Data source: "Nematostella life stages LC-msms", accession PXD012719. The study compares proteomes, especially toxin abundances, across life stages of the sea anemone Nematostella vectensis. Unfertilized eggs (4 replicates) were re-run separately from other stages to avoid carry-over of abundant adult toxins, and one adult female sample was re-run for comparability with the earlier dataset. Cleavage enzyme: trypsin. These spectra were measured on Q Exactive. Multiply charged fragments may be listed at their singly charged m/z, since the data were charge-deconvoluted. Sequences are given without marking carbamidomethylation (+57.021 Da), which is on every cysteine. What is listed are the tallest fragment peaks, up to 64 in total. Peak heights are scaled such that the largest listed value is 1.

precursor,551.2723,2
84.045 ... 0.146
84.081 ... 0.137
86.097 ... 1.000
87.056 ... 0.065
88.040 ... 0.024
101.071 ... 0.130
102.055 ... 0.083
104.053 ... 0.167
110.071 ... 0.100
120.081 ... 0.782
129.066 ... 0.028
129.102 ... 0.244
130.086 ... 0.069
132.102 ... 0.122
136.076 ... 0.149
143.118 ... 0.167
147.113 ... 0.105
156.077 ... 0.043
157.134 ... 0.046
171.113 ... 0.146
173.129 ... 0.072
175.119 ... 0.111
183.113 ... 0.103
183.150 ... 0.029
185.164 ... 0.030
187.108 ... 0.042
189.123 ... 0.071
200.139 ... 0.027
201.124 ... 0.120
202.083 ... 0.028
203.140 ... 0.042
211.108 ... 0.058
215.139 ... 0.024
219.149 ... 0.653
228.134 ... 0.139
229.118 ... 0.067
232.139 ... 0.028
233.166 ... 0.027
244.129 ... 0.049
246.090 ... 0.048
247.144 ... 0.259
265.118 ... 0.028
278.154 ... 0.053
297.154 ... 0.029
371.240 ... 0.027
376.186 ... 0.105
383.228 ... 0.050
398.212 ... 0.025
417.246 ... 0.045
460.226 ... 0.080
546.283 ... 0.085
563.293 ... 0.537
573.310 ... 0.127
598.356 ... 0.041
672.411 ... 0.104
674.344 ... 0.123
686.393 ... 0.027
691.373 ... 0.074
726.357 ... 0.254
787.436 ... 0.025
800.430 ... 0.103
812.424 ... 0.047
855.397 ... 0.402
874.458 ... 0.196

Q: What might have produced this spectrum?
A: FVEYPYAGR
How sure: 0.99

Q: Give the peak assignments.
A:
120.08,immonium F
219.15,a2
563.29,y5
855.40,y7
247.14,b2
726.36,y6
136.08,immonium Y
84.05,immonium E-18
175.12,y1
376.19,b3
102.06,immonium E
232.14,y2

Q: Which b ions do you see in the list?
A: b2 and b3.

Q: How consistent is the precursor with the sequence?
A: The calculated value is m/z 551.2718, and the resulting error is +0.9 ppm.